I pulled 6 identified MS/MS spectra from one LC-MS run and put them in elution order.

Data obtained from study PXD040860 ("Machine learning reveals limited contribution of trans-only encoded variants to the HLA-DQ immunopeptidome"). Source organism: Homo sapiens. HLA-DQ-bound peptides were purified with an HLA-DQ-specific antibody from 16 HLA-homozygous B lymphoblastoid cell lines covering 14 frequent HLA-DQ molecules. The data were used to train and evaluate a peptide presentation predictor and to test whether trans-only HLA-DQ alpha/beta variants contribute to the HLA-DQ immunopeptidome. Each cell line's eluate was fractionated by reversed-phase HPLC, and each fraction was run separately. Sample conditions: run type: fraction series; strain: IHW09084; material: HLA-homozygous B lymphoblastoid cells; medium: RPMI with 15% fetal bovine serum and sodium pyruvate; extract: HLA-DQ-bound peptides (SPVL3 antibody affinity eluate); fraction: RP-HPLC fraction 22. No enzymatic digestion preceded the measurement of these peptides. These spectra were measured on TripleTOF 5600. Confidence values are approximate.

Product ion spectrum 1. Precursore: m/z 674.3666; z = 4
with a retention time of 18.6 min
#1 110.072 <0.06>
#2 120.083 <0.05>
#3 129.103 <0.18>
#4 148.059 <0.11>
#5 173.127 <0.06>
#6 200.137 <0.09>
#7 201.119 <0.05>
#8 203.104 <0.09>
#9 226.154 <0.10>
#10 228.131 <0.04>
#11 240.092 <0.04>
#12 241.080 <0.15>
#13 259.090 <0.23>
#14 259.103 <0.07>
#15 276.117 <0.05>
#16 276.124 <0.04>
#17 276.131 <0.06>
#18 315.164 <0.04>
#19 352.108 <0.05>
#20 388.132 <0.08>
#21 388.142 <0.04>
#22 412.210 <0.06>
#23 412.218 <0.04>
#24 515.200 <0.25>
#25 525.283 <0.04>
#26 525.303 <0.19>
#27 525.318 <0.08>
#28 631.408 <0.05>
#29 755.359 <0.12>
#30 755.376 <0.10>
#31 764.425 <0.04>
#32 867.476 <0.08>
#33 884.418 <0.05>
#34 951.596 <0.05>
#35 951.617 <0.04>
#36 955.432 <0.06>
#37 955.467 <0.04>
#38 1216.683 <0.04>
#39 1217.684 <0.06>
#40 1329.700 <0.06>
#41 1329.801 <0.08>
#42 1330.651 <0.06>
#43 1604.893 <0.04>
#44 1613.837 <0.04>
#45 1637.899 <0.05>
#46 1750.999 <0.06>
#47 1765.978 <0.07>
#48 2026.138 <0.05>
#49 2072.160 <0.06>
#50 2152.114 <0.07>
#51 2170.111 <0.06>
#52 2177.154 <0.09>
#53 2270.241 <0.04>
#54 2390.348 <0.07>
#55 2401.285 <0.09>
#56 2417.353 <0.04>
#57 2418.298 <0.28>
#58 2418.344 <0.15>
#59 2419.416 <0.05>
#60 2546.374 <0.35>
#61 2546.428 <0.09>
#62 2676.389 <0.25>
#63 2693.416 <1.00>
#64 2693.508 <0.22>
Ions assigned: 148.059 [y1] | 276.117 [y2] | 2170.111 [y18] | 525.303 [b5] | 951.596 [b9] | 1329.801 [b12] | 1604.893 [b14] | 867.476 [b15^2] | 2177.154 [b19] | 259.090 [y2-NH3] | 388.132 [y3-NH3] | 2152.114 [y18-H2O] | 2072.160 [b18-H2O] | 2401.285 [b21-H2O] | 110.072 [H immonium] | 120.083 [F immonium]
Possible identities:
1. LPKADKKAVIQHFQEKVESLEQE	fairly confident

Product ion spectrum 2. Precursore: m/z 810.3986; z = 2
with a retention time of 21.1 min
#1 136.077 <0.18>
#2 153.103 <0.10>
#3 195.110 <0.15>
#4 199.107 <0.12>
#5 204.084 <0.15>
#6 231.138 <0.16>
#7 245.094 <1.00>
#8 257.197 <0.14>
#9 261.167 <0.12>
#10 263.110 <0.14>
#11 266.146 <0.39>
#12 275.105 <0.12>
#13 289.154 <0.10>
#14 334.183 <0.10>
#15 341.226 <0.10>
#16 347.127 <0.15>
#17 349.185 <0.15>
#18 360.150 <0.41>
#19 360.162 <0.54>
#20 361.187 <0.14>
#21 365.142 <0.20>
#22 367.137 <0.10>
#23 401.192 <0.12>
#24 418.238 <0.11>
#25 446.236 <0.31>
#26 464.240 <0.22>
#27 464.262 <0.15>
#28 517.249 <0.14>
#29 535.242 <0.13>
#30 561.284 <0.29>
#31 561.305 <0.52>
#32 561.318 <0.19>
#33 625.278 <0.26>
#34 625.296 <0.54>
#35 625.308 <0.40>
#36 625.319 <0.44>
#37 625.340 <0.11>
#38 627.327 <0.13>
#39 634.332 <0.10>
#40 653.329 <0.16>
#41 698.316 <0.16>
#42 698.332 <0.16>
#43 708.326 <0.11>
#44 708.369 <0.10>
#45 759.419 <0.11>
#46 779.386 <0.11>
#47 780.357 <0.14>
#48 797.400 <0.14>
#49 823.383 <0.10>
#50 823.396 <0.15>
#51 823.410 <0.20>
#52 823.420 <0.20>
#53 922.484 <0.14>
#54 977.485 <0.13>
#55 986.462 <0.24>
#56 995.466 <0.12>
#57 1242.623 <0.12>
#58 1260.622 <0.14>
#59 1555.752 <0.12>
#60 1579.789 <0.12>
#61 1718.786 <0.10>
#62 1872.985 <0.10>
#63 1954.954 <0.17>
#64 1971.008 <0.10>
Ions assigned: 263.110 [y2] | 360.162 [y3] | 625.296 [y6] | 823.396 [y8] | 986.462 [y9] | 634.332 [b6] | 995.466 [b9] | 1260.622 [b12] | 199.107 [y2-CH4SO] | 245.094 [y2-H2O] | 561.305 [y6-CH4SO] | 708.326 [y7-H2O] | 153.103 [b2-H2O] | 779.386 [b7-H2O] | 780.357 [b7-NH3] | 977.485 [b9-H2O] | 1242.623 [b12-H2O] | 365.142 [internal NSY] | 136.077 [Y immonium]
Possible identities:
1. VAVNSYYPTPPAPM(+15.99)P	fairly confident

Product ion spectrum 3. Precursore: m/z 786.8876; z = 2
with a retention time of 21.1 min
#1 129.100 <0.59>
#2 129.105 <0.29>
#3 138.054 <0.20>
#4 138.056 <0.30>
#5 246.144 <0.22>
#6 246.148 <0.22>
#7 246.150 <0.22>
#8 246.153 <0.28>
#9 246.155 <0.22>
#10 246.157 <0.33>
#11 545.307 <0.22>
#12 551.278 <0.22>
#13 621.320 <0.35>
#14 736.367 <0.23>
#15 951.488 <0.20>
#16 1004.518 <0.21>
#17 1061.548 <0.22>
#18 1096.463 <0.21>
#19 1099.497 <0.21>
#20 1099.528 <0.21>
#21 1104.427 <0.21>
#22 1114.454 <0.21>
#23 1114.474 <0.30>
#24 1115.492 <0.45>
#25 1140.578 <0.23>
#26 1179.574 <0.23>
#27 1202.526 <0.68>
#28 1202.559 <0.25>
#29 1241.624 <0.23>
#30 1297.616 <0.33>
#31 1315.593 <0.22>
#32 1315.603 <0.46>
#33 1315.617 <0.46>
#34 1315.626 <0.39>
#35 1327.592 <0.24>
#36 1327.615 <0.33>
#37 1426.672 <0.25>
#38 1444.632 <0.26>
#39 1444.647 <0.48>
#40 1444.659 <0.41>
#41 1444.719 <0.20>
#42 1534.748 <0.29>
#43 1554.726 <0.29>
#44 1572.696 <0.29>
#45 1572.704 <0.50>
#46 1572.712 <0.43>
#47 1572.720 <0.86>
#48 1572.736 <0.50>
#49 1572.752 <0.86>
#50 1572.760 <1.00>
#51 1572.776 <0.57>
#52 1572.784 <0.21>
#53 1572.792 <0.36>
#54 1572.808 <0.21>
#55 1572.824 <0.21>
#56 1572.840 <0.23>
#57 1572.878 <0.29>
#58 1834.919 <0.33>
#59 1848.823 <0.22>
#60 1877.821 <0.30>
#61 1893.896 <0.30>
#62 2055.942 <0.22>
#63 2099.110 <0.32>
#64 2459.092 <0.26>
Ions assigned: 246.157 [y2] | 736.367 [y6] | 1115.492 [y9] | 1202.526 [y10] | 1315.617 [y11] | 1444.659 [y12] | 1099.497 [b9] | 1327.615 [b11] | 1297.616 [y11-H2O] | 1426.672 [y12-H2O] | 1572.760 [prec]
Possible identities:
1. KELSSYEDFLDAR	confident

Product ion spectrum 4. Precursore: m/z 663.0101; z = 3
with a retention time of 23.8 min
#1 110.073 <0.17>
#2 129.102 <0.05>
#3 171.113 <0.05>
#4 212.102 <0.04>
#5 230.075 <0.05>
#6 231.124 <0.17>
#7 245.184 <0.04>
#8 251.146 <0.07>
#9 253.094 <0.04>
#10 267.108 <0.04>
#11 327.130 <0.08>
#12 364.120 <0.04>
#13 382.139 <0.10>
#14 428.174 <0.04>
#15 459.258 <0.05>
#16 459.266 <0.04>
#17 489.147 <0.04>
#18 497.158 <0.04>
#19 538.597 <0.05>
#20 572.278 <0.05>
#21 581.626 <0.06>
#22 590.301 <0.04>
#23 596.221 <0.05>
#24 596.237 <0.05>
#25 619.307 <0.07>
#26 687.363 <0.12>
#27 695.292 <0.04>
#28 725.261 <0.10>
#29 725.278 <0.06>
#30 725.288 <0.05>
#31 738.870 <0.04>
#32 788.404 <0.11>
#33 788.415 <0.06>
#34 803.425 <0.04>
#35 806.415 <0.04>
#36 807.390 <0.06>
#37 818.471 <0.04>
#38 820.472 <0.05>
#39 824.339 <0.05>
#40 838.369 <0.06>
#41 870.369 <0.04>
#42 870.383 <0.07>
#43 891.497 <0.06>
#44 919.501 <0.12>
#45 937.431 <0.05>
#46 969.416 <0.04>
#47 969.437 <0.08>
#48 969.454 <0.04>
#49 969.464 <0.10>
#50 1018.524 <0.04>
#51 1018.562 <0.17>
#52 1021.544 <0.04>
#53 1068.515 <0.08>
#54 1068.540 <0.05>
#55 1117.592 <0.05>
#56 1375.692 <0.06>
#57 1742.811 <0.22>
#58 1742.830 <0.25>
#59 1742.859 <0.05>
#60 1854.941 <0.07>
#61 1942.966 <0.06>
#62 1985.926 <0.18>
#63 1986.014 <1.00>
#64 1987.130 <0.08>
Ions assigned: 245.184 [y2] | 870.383 [y7] | 969.454 [y8] | 1068.515 [y9] | 428.174 [b4] | 806.415 [b7] | 919.501 [b8] | 1018.562 [b9] | 738.870 [b13^2] | 807.390 [b14^2] | 1742.830 [b15] | 788.404 [b7-H2O] | 171.113 [a2] | 891.497 [a8] | 327.130 [internal PND] | 497.158 [internal DEDH] | 110.073 [H immonium]
Possible identities:
1. TPNDLKHLVVDEDHELI	confident

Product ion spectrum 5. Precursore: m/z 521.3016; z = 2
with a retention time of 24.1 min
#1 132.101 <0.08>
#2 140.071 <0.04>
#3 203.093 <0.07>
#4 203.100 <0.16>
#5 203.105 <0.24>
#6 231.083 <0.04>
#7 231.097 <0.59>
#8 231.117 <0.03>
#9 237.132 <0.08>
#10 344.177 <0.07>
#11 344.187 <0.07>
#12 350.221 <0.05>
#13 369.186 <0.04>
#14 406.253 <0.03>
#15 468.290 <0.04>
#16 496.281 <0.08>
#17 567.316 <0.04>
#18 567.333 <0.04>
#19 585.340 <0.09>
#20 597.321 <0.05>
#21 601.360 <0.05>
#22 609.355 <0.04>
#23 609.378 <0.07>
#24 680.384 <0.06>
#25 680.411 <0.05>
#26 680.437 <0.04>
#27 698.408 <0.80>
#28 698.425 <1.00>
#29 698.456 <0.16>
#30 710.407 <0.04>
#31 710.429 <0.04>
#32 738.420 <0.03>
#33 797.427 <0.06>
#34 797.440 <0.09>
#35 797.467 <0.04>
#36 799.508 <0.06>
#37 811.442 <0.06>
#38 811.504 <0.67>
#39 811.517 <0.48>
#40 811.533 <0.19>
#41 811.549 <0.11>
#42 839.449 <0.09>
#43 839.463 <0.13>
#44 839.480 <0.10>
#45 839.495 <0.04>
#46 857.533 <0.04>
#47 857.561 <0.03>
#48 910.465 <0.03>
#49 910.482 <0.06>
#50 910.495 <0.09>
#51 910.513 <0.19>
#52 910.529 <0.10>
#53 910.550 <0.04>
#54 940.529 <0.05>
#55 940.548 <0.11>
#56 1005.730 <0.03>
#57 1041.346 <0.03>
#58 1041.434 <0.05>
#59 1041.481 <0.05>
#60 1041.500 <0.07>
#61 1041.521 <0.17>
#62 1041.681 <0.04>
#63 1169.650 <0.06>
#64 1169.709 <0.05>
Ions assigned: 132.101 [y1] | 601.360 [y5] | 698.425 [y6] | 811.504 [y7] | 406.253 [y7^2] | 940.548 [y8] | 231.097 [b2] | 344.177 [b3] | 710.429 [b6] | 839.463 [b7] | 910.495 [b8] | 680.411 [y6-H2O] | 203.105 [a2]
Possible identities:
1. TELPRLEAL	confident

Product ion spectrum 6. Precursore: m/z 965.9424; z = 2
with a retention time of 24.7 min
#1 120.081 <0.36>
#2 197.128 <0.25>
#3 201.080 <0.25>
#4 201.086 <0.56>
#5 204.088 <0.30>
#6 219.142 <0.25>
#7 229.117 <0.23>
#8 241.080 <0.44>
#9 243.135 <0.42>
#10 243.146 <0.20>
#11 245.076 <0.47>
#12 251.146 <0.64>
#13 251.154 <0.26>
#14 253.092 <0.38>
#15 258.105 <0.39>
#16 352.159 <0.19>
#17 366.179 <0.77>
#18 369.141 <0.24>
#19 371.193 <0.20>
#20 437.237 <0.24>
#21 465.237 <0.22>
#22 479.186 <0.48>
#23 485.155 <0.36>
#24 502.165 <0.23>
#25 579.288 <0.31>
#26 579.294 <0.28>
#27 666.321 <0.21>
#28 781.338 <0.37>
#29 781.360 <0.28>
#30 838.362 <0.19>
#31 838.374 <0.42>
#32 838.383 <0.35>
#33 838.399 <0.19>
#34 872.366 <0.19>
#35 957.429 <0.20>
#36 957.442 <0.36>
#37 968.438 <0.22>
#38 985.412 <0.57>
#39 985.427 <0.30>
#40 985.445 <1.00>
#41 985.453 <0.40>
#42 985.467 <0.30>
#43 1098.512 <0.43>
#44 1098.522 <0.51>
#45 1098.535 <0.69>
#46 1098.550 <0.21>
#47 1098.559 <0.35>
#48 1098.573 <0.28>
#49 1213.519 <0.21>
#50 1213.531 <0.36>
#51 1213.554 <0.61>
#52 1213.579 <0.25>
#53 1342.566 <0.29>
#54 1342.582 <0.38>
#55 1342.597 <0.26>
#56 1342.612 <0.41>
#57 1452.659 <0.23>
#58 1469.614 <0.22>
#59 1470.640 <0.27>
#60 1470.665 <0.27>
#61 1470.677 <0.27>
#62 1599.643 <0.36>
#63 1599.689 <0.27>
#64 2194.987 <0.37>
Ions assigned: 251.154 [b2] | 366.179 [b3] | 465.237 [b4] | 579.288 [b5] | 666.321 [b6] | 781.338 [b7] | 838.374 [b8] | 985.445 [b9] | 1098.522 [b10] | 1213.554 [b11] | 1342.597 [b12] | 1470.640 [b13] | 1599.689 [b14] | 201.086 [y2-H2O] | 1452.659 [b13-H2O] | 957.442 [a9] | 957.429 [prec-NH3^2] | 352.159 [internal HDV] | 371.193 [internal QEL] | 120.081 [F immonium]
Possible identities:
1. LHDVNSDGFLDEQELEA	confident